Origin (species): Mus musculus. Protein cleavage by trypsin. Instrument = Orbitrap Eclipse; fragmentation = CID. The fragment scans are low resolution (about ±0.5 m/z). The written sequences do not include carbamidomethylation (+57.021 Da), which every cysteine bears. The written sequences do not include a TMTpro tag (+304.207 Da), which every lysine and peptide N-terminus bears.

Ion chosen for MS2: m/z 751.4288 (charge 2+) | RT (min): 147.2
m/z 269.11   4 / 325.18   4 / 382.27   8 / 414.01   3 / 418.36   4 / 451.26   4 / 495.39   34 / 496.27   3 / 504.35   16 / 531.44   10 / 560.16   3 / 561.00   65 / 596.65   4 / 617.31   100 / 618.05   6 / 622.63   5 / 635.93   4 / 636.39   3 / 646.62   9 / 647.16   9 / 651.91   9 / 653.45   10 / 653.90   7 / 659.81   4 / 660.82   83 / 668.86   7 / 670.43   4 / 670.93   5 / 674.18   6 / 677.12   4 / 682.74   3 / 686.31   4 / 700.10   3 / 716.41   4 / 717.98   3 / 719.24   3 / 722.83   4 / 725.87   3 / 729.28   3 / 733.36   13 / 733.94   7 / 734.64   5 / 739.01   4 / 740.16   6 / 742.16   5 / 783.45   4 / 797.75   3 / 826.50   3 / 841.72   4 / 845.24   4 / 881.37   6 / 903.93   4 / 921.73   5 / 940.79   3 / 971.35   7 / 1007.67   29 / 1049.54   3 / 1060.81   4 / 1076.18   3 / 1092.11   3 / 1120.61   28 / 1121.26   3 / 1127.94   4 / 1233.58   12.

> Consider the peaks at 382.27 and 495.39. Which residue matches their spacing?
Gap 113.12: leucine or isoleucine (L/I), residue mass 113.08.

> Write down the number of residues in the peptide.
Number of residues: 10.

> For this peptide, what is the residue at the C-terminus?
Y, that is, tyrosine.

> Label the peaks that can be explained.
269.11 [y_2], 382.27 [y_3], 495.39 [y_4], 418.36 [b_1], 531.44 [b_2], 646.62 [b_3], 1007.67 [b_6], 1120.61 [b_7], 1233.58 [b_8], 826.50 [b_5-H2O], 496.27 [y_4 iso1]

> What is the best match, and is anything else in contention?
1) ILDPTYILSY, very strong, 99%

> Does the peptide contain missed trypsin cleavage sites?
None present.

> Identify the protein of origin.
Antiviral innate immune response receptor RIG-I (Rigi, Q6Q899), residues 19 to 28.